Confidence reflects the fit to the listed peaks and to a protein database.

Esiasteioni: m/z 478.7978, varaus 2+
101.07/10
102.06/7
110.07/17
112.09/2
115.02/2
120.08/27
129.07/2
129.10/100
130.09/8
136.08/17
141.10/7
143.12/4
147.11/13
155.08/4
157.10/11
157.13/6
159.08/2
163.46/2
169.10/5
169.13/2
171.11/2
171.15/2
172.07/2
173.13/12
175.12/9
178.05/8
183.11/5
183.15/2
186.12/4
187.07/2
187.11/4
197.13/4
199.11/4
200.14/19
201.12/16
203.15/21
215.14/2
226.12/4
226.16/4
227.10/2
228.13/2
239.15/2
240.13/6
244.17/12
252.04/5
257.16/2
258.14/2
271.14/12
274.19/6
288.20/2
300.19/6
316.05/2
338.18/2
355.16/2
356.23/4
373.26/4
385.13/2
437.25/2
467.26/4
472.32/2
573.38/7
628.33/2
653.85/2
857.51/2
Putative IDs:
* VGNILTALR	favoured, 80%
Explained peaks:
mz,ion
175.12,y1
288.20,y2
573.38,y5
857.51,y8
157.10,b2
271.14,b3
129.10,a2
112.09,R-NH3 immonium

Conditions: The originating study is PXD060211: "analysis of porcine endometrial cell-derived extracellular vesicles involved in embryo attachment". Organism of origin: Sus scrofa domesticus. The sample: strain: primary endometrial cells; material: extracellular vesicles from cell culture medium; medium: DMEM without fetal bovine serum. Protein cleavage by trypsin. Acquisition was done on Q Exactive.